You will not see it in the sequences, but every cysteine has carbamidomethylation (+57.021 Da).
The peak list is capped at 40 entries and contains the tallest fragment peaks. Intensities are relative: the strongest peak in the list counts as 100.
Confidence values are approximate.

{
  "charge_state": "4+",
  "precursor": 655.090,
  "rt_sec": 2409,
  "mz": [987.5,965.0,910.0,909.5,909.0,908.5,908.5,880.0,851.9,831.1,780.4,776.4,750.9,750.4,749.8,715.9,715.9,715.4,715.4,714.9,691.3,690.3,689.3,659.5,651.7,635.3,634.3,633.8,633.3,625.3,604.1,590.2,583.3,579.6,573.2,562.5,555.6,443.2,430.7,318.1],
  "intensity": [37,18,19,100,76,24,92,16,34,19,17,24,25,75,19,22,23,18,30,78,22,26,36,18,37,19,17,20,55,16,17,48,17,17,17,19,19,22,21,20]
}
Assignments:
mz,ion
443.2,b4
573.2,b5-NH3
590.2,b5
633.3,y12 2+
689.3,b6
714.9,y13 2+
750.4,y14 2+
776.4,y8
851.9,y16 2+
880.0,y17 2+
908.5,y18 2+
965.0,y19 2+
987.5,b10
Peptide candidates:
  TVNQM(ox)VIGGAMAYTFLKAQGKSTGK | confident, 99%
Modifications: oxidation on M5
Explained intensity: 44%
Backbone bonds with an ion: 11 of 24
Protein match: Phosphoglycerate kinase (PGKS, Q66PT2)
Location: 221-245

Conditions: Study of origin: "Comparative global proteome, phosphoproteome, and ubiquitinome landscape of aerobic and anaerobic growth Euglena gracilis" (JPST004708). Species: Euglena gracilis. Conditions of this sample: strain: NIES-48; material: cells; treatment: aerobic; medium: nitrogen-free modified Cramer-Myers medium pH 3.5; extract: K-epsilon-GG ubiquitin remnant peptide enrichment; method: timsTOF HT, 60 min gradient, DDA. Proteolytic enzyme: trypsin. Fragment tolerance: 0.5 m/z.